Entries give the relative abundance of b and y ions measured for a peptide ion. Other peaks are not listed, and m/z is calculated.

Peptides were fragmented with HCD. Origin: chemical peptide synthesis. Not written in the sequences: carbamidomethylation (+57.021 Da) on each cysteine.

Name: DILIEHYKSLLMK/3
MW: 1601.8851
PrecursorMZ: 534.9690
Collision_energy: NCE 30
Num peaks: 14
147.113 128 y1
229.118 255 b2
278.153 106 y2
342.202 42 b3
391.237 21 y3
510.289 191 y8^2
574.810 213 y9^2
591.353 42 y5
631.352 383 y10^2
687.894 999 y11^2
719.448 64 y6
882.512 85 y7
1019.571 42 y8
1148.613 42 y9

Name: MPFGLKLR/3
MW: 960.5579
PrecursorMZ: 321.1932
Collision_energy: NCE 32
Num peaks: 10
175.119 330 y1
265.195 30 y4^2
288.203 230 y2
293.705 120 y5^2
367.240 220 y6^2
415.766 100 y7^2
416.298 200 y3
529.382 110 y4
586.404 999 y5
733.472 979 y6

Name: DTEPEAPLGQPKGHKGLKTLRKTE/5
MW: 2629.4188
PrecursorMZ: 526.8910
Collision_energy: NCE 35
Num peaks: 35
148.060 170 y1
216.134 10 y5^3
217.082 360 b2
249.108 40 y2
346.124 70 b3
374.222 20 y6^2
377.203 20 y3
391.915 20 y10^3
438.269 50 y7^2
443.177 10 b4
456.609 20 y12^3
494.811 30 y8^2
499.307 20 y13^3
523.322 120 y9^2
531.658 430 y14^3
533.304 20 y4
587.369 130 y10^2
593.351 340 y16^3
631.046 300 y17^3
643.257 20 b6
646.388 50 y5
655.899 30 y11^2
663.397 999 y18^3
684.410 180 y12^2
687.076 400 y19^3
730.090 120 y20^3
747.436 150 y6
748.457 120 y13^2
796.983 509 y14^2
875.531 60 y7
889.523 180 y16^2
946.065 100 y17^2
988.615 20 y8
994.592 40 y18^2
1045.636 60 y9

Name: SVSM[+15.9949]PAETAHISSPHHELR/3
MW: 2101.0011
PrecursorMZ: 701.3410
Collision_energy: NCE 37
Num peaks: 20
175.119 460 y1
187.108 410 b2
274.140 270 b3
288.203 340 y2
394.712 100 y6^2
417.246 140 y3
538.286 110 y9^2
554.305 280 y4
589.265 110 b6
606.815 250 y10^2
642.334 150 y11^2
718.308 140 b7
757.379 110 y13^2
788.416 470 y6
841.424 579 y15^2
875.448 200 y7
962.480 999 y8
964.452 120 b18^2
1075.564 330 y9
1212.623 250 y10

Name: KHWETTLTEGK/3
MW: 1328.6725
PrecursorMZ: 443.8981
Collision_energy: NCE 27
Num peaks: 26
147.113 310 y1
204.134 410 y2
217.616 40 y4^2
266.161 90 b2
274.158 70 y5^2
291.145 70 b4^2
324.682 30 y6^2
333.177 170 y3
341.669 100 b5^2
392.193 100 b6^2
434.225 999 y4
439.727 70 y8^2
448.735 30 b7^2
452.240 80 b3
499.259 30 b8^2
532.767 20 y9^2
547.309 509 y5
563.780 10 b9^2
581.283 70 b4
592.291 110 b10^2
648.356 300 y6
682.331 80 b5
749.404 130 y7
783.378 150 b6
878.447 30 y8
896.462 30 b7

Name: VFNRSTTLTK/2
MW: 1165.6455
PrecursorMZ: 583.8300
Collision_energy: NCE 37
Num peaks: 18
147.113 999 y1
247.144 110 b2
248.160 949 y2
361.245 100 y3
460.253 20 b8^2
462.292 30 y4
510.777 60 b9^2
517.288 160 b4
534.296 80 y9^2
563.340 20 y5
604.320 60 b5
650.372 50 y6
705.368 180 b6
806.416 859 b7
919.500 669 b8
920.516 370 y8
1020.547 190 b9
1067.584 130 y9

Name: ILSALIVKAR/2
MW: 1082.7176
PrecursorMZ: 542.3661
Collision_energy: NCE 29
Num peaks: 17
175.119 50 y1
227.175 300 b2
246.156 20 y2
314.207 60 b3
350.247 30 y6^2
374.251 80 y3
385.245 130 b4
385.766 50 y7^2
429.282 400 y8^2
473.319 220 y4
485.824 310 y9^2
498.329 60 b5
586.404 330 y5
699.488 210 y6
770.525 130 y7
857.557 999 y8
970.641 80 y9

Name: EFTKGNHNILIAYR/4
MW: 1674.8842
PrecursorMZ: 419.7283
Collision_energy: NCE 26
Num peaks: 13
175.119 170 y1
205.113 50 y3^2
261.655 30 y4^2
277.118 20 b2
338.182 250 y2
407.696 50 b7^2
409.219 999 y3
464.717 380 b8^2
521.259 170 b9^2
522.303 719 y4
557.312 10 y9^2
577.801 50 b10^2
635.388 80 y5

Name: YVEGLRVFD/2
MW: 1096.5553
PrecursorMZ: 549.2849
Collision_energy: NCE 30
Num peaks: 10
134.045 20 y1
263.139 270 b2
281.113 40 y2
392.182 20 b3
536.283 50 y4
649.367 30 y5
706.388 320 y6
718.388 30 b6
835.431 999 y7
934.499 110 y8